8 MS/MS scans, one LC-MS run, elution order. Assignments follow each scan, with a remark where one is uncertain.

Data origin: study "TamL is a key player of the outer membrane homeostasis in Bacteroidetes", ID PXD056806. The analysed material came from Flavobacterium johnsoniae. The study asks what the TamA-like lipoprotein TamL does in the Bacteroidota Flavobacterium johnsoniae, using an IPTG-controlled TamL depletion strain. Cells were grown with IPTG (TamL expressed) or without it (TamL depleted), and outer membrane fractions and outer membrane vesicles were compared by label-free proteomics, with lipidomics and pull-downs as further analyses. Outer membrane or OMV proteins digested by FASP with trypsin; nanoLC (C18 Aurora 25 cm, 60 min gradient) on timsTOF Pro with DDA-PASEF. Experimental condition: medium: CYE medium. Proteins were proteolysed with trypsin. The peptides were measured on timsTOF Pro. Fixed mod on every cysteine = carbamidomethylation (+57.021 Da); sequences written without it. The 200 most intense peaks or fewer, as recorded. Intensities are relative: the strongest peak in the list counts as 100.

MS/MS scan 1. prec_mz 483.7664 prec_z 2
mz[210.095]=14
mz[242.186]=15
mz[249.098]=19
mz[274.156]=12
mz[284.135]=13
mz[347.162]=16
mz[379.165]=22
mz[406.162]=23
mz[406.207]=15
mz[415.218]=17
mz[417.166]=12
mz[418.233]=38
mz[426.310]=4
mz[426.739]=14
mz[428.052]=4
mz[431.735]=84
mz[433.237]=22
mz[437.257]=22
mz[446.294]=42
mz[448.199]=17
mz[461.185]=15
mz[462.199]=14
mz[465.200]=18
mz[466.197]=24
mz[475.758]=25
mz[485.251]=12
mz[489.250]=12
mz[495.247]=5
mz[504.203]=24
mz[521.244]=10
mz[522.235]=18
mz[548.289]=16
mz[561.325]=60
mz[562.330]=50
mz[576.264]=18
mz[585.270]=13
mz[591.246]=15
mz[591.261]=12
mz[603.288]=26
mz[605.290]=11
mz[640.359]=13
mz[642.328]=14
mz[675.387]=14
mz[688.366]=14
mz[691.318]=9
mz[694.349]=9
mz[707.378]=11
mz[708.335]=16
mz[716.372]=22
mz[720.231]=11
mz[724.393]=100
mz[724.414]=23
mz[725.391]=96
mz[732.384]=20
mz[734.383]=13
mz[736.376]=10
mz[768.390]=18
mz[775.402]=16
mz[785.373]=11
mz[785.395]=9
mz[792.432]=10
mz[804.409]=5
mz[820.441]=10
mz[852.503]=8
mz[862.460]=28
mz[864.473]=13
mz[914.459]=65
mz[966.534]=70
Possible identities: {"NKYDVSLK": 0.95}
Chemical formula: C43H71N11O14
Calculated monoisotopic mass: 965.5182 Da
Peak identities:
- y2-H2O, 242.186
- b3, 406.207
- DVSL internal, 415.218
- y7-NH3++, 418.233
- y7++, 426.739
- y4, 446.294
- YDVS internal, 465.200
- b4-NH3, 504.203
- b4, 521.244
- y5, 561.325
- b5-NH3, 603.288
- y6, 724.393

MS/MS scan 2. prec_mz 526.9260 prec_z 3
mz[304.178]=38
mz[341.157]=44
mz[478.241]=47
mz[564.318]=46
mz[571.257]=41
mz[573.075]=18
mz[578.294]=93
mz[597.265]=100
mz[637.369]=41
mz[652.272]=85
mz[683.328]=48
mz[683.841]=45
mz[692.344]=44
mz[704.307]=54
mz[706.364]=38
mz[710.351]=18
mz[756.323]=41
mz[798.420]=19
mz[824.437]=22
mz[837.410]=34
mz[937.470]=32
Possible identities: {"SATEHAILNANYM(ox)K": 0.90}
Chemical formula: C67H107N19O23S
Calculated monoisotopic mass: 1577.7508 Da
Peak identities:
- y4, 571.257
- y5-CH4SO, 578.294
- b6, 597.265
- b7-H2O, 692.344
- b7, 710.351
- b9, 937.470

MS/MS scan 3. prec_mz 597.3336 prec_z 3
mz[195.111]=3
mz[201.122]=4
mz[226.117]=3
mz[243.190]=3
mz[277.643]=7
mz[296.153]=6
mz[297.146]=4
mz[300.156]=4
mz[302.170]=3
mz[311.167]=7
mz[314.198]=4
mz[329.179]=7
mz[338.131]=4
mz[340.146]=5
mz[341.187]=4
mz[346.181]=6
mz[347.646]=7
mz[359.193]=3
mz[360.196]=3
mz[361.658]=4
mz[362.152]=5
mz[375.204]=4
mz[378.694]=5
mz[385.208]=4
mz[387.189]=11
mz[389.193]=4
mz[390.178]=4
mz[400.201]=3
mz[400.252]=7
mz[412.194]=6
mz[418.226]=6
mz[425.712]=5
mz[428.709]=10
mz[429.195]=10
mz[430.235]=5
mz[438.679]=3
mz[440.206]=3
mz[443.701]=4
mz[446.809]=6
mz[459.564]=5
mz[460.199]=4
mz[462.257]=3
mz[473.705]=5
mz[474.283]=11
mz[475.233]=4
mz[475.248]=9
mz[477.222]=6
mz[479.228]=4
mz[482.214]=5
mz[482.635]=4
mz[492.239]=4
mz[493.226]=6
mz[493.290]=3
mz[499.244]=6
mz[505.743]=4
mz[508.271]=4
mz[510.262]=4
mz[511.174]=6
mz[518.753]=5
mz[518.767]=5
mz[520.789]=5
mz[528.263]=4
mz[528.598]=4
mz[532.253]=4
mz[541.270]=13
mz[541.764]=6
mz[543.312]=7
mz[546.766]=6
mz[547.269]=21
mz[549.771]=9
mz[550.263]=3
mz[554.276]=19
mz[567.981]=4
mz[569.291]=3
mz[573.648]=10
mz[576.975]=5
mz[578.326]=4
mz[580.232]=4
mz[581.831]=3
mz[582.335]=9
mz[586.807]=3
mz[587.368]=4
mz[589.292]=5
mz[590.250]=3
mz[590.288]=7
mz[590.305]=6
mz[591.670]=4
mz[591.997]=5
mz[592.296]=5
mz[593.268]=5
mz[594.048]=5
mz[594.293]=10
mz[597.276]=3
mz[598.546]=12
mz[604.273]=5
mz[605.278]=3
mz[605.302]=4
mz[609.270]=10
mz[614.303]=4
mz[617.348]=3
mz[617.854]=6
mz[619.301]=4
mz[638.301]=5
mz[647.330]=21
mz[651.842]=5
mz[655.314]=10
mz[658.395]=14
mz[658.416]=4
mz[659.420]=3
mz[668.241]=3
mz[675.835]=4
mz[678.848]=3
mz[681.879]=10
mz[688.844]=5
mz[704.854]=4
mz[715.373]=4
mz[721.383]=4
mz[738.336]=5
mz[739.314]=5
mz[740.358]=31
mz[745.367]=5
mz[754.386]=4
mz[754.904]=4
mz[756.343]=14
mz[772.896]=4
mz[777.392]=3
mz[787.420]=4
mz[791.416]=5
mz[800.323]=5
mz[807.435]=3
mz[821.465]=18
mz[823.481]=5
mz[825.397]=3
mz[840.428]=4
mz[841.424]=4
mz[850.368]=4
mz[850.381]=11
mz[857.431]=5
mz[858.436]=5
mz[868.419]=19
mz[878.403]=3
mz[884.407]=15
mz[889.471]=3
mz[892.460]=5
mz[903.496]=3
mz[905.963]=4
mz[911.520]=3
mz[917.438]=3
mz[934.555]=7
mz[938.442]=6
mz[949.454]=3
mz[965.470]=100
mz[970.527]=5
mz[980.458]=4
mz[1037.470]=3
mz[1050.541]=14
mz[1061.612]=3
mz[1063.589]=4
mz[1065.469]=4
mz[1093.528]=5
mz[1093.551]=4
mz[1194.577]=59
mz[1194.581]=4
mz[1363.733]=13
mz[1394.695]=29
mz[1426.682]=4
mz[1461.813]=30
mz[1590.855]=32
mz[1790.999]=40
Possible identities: {"AKEVEAVELYALKGNR": 0.99}
Chemical formula: C79H132N22O25
Calculated monoisotopic mass: 1788.9734 Da
Peak identities:
- b3-H2O, 311.167
- b3, 329.179
- y3, 346.181
- y4, 474.283
- y10++, 581.831
- y5, 587.368
- precursor-NH3+++, 591.670
- y11++, 617.348
- y6, 658.395
- y12++, 681.879
- y14-NH3++, 787.420
- y7, 821.465
- y8, 934.555
- y9, 1063.589
- y13, 1461.813
- y14, 1590.855

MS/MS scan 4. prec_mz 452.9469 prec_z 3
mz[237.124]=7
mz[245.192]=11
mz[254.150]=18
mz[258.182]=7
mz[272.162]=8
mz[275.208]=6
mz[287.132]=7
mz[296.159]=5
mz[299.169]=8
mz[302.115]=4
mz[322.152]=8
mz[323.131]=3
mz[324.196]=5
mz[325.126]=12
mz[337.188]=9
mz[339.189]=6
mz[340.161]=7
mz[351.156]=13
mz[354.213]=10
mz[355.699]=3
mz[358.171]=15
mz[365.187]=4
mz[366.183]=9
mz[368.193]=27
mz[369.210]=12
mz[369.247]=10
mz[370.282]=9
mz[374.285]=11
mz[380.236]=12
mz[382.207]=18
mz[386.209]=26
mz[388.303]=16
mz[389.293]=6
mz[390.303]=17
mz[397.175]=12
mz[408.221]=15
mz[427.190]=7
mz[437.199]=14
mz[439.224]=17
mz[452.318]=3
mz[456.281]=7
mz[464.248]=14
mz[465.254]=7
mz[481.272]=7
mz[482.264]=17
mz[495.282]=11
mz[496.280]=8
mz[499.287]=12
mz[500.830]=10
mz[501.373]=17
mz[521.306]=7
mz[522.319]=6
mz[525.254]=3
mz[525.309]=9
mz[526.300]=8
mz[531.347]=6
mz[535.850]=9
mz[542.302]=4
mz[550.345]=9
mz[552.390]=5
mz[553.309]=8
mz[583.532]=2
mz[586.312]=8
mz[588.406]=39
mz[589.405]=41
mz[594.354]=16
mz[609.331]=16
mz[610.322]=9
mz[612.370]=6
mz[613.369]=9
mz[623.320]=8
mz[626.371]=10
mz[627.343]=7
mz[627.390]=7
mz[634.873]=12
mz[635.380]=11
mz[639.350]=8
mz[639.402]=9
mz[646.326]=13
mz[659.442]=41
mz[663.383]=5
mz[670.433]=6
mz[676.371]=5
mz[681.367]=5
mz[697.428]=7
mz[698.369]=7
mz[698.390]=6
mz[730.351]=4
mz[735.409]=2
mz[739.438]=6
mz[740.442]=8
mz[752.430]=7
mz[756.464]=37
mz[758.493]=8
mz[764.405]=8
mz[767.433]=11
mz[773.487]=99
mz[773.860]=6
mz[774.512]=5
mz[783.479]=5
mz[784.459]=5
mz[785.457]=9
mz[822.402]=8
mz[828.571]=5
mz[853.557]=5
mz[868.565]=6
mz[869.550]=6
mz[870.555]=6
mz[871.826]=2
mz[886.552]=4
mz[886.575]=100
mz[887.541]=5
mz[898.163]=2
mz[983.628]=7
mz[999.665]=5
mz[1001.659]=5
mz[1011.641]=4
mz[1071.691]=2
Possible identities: {"AQSALLNASILKK": 0.99}
Chemical formula: C60H109N17O18
Calculated monoisotopic mass: 1355.8136 Da
Peak identities:
- SAL-H2O internal, 254.150
- y2-NH3, 258.182
- SAL internal, 272.162
- y2, 275.208
- b3, 287.132
- LNA internal, 299.169
- b4-H2O, 340.161
- b4, 358.171
- y3-H2O, 370.282
- y4, 501.373
- y10++, 535.850
- y5, 588.406
- y12-NH3++, 634.873
- y12-NH3++ M+1, 635.380
- y6, 659.442
- b7-NH3, 681.367
- b7, 698.390
- y7-NH3, 756.464
- y7, 773.487
- y8-H2O, 868.565
- y8-NH3, 869.550
- y8-NH3 M+1, 870.555
- y8, 886.575
- y9, 999.665

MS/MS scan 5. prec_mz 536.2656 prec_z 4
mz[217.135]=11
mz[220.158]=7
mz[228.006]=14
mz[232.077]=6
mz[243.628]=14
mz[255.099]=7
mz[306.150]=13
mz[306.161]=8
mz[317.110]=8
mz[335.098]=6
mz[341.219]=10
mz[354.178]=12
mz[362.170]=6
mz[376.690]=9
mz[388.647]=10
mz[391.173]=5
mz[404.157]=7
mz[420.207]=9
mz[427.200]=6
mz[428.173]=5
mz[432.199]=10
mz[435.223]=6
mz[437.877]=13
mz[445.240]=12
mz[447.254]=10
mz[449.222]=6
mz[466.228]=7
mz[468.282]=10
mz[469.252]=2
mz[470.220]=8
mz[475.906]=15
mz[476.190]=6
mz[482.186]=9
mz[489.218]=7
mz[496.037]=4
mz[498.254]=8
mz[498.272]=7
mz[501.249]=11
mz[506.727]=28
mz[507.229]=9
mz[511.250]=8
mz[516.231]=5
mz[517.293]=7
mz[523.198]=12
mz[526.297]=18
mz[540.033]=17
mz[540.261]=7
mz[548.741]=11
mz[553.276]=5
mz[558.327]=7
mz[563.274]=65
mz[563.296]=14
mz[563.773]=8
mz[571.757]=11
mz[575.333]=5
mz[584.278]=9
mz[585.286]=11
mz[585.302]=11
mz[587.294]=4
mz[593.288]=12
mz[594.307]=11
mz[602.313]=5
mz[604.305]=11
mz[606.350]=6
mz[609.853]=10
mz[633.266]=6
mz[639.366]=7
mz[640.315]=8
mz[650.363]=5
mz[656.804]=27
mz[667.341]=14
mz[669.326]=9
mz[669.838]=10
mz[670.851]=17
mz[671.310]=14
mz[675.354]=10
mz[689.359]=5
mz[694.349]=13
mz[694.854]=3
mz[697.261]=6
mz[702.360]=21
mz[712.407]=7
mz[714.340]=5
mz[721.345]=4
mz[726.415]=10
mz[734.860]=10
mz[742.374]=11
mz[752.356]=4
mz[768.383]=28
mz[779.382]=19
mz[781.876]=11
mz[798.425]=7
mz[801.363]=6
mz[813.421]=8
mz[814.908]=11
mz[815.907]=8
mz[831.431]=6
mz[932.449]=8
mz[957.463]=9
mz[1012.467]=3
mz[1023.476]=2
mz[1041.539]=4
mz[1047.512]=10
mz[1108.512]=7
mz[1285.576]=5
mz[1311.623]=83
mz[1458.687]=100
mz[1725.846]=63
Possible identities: {"LSDTPAVFWLDENRAHDR": 0.99}
Chemical formula: C94H140N28O30
Calculated monoisotopic mass: 2141.0290 Da
Peak identities:
- y3, 427.200
- y10+++, 437.877
- y7++, 449.222
- y8++, 506.727
- y8++ M+1, 507.229
- y9++, 563.274
- y9++ M+1, 563.773
- b6, 585.286
- y11-NH3++, 721.345
- y6, 768.383
- y12++, 779.382
- b8-H2O, 813.421
- y13++, 814.908
- b8, 831.431
- y8, 1012.467
- y9-NH3, 1108.512
- y10, 1311.623
- y11, 1458.687
- y14, 1725.846

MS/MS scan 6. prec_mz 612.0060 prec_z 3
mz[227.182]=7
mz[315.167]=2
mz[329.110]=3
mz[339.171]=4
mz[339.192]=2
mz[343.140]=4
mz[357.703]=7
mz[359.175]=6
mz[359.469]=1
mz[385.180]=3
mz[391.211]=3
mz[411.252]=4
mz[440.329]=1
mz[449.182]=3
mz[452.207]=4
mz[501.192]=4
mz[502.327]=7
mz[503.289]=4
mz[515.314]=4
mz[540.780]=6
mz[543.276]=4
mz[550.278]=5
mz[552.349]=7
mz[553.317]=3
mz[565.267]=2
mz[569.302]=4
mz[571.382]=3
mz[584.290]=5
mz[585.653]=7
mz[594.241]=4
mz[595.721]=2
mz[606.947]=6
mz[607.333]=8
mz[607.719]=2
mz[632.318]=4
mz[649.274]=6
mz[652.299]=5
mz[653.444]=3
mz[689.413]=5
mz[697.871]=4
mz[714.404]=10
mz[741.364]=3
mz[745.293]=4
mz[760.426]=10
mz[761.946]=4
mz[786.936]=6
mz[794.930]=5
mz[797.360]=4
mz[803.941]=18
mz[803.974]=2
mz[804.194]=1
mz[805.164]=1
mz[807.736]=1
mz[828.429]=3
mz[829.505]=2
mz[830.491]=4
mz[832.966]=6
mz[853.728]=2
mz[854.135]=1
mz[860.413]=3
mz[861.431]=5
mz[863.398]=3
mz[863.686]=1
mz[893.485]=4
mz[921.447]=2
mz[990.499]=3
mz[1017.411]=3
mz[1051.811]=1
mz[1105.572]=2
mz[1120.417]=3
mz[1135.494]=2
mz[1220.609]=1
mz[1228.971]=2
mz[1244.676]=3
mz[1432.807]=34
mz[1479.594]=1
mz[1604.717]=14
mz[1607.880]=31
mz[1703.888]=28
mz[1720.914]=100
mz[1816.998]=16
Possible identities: {"INSSGFSSVKIPDLIEK": 0.90}
Chemical formula: C82H136N20O27
Calculated monoisotopic mass: 1832.9884 Da
Peak identities:
- b3, 315.167
- y6++, 357.703
- y4, 502.327
- y6, 714.404
- y14++, 760.426
- y15-H2O++, 794.930
- y15++, 803.941
- b10-NH3, 990.499
- y13, 1432.807
- y16-NH3, 1703.888
- y16, 1720.914

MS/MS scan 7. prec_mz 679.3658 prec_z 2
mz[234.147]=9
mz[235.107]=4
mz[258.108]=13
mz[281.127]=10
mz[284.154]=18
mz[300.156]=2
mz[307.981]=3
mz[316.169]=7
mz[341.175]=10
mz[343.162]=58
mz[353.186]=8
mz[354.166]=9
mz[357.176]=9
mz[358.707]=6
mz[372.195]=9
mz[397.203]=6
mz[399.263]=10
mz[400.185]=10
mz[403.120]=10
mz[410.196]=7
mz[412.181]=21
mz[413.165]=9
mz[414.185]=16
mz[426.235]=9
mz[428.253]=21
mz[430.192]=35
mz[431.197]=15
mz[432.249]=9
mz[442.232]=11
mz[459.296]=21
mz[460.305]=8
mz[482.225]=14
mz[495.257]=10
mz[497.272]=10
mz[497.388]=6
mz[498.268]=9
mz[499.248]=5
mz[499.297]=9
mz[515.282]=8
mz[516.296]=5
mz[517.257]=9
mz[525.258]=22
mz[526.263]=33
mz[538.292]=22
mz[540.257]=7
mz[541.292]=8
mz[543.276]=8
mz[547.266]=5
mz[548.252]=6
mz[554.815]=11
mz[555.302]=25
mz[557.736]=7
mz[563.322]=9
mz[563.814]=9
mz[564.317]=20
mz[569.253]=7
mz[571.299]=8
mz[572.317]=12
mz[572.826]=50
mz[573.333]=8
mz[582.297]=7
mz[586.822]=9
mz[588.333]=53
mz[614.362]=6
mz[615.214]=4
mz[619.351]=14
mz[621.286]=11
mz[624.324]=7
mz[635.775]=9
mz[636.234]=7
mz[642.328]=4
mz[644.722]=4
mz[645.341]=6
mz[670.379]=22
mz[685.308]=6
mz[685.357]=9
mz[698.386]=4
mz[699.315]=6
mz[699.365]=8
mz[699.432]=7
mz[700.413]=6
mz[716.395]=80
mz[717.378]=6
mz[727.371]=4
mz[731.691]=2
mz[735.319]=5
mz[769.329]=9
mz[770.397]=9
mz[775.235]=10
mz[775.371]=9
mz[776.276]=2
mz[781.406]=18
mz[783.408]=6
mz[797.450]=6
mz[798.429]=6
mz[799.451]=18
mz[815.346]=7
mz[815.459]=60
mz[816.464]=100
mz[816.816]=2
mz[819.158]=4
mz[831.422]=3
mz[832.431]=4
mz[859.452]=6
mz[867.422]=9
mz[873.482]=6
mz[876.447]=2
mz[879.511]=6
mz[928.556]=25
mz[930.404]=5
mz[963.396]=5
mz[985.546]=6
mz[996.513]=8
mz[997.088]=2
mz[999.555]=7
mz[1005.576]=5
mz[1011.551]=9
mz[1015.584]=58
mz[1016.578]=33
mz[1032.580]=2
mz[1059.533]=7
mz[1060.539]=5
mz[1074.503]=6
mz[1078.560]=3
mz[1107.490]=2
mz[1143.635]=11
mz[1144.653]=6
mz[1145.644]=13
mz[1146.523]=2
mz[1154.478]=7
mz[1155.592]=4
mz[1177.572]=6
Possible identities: {"DVQSIVQELQAK": 0.90}
Chemical formula: C58H100N16O21
Calculated monoisotopic mass: 1356.7249 Da
Peak identities:
- b3, 343.162
- VQE internal, 357.176
- y6++, 358.707
- b4-H2O, 412.181
- b4-NH3, 413.165
- VQSI internal, 428.253
- b4, 430.192
- b4 M+1, 431.197
- ELQA internal, 442.232
- y4, 459.296
- QELQ internal, 499.248
- a5, 515.282
- b5-H2O, 525.258
- b5, 543.276
- y10-H2O++, 563.322
- y10-NH3++, 563.814
- y5-NH3, 571.299
- y10++, 572.317
- y5, 588.333
- b6-H2O, 624.324
- y6-H2O, 698.386
- y6-NH3, 699.365
- y6, 716.395
- b7, 770.397
- y7-H2O, 797.450
- y7-NH3, 798.429
- y7, 815.459
- y8, 928.556
- y9, 1015.584
- y10, 1143.635

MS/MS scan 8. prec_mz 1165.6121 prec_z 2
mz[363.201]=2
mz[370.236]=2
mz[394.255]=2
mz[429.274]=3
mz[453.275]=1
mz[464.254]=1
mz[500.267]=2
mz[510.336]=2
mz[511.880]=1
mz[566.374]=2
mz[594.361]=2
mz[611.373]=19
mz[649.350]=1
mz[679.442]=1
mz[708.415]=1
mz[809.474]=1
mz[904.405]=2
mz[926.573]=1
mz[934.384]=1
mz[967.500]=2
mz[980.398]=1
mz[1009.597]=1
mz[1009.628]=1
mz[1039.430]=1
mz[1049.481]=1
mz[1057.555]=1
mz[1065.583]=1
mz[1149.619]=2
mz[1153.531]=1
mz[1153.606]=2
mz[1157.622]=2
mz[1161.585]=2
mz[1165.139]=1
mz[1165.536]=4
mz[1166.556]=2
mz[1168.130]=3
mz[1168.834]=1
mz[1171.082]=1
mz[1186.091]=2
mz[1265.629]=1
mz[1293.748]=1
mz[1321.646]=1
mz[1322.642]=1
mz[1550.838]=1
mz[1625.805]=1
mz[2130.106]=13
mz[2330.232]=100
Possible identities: {"LSPVLTPTSIGLLDNFEGNSQK": 0.60}
Peak identities:
- b5, 510.336
- b6, 611.373
- b8, 809.474
- y18++, 967.500
- b10, 1009.597
- y12, 1321.646
- y12 M+1, 1322.642
- y20, 2130.106
- precursor, 2330.232